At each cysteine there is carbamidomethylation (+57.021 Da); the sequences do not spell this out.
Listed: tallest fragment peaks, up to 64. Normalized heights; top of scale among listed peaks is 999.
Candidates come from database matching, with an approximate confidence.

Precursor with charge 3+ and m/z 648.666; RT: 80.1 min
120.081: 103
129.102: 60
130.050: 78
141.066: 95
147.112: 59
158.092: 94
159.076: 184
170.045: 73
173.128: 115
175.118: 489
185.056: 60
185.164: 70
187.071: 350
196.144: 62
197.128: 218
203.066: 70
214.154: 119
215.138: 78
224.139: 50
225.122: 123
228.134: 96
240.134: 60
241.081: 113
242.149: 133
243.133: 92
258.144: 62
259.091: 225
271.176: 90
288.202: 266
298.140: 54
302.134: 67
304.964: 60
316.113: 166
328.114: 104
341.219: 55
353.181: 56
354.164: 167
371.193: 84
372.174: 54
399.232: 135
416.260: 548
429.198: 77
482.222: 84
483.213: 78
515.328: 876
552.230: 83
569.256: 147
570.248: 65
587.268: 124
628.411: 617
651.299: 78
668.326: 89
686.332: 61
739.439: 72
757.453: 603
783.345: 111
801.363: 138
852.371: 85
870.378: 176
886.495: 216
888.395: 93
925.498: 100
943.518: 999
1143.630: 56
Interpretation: QLEESVDSLGEELVQLR
How sure: 99%
Could also be: n/a
Chemical formula: C82H138N22O32
Explained intensity: 84%
Bonds covered: 14 of 16
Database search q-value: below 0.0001
Protein: Kinesin-1 heavy chain (Kif5b, Q61768)
Location: 659-675
Residues whose order the peaks leave open: Q1-L2, E4-S5
Fragment assignments:
y1: 175.118
y2: 288.202
y3: 416.260
y4: 515.328
y5: 628.411
y6: 757.453
y7: 886.495
y8: 943.518
y10: 1143.630
b2: 242.149
b3: 371.193
b5: 587.268
b6: 686.332
b7: 801.363
b8: 888.395
y1-17: 158.092
y2-17: 271.176
y3-17: 399.232
y6-18: 739.439
b2-18: 224.139
b2-17: 225.122
b3-18: 353.181
b3-17: 354.164
b4-18: 482.222
b5-18: 569.256
b6-18: 668.326
b7-18: 783.345
b8-18: 870.378
a2: 214.154
int. GE-28: 159.076
int. DS-18: 185.056
int. GE: 187.071
int. DS: 203.066
int. LE-28: 215.138
int. VQ: 228.134
int. SLG-18: 240.134
int. EE-18: 241.081
int. LE: 243.133
int. SLG: 258.144
int. EE: 259.091
int. SVD: 302.134
int. GEE: 316.113
int. LVQ: 341.219
int. LEE: 372.174
int. LGEE: 429.198

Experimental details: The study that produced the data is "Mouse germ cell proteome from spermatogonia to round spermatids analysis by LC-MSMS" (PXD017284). The sample originates from Mus musculus. Conditions of this sample: material: male germ cells; fraction: fraction 1. Protease: trypsin. Tandem mass spectra were obtained on Q Exactive HF by means of HCD fragmentation.